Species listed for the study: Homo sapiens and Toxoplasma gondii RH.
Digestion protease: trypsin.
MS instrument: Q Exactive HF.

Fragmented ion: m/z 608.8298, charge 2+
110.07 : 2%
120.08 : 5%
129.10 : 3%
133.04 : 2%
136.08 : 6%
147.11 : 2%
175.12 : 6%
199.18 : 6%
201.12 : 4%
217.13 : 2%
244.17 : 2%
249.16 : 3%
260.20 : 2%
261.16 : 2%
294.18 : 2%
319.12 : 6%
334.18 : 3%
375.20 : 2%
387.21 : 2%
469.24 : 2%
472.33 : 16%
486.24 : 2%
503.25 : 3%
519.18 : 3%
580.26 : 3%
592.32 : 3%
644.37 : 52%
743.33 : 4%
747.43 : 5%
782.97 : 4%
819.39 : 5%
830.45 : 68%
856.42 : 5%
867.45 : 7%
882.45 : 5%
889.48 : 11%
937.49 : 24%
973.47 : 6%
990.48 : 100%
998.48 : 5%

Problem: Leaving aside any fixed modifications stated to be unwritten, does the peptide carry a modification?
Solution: Yes. Modification list: carbamidomethylation on C3.

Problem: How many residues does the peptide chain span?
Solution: Number of residues: 10.

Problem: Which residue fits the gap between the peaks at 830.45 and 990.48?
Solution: They sit 160.03 apart, and that matches cysteine (C) with carbamidomethylation (residue mass 160.03).

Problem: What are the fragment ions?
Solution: 175.12 [y1], 472.33 [y4], 294.18 [y5²⁺], 644.37 [y6], 830.45 [y7], 990.48 [y8], 387.21 [b3], 973.47 [y8-NH3], 199.18 [a2], 133.04 [Imm-C(cam)]

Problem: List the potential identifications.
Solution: LLC(+57.02)WGDVVVR (confident)

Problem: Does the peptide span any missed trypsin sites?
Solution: Zero missed sites.

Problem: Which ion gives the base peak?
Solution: The ion observed at m/z 990.48 is y8. It represents the last 8 residues (CWGDVVVR), charge 1+.

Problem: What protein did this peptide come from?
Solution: Oxysterol-binding protein (TGVEG_264760, V4ZN13, Toxoplasma gondii), residues 1008 to 1017 (shared; other genes: 1).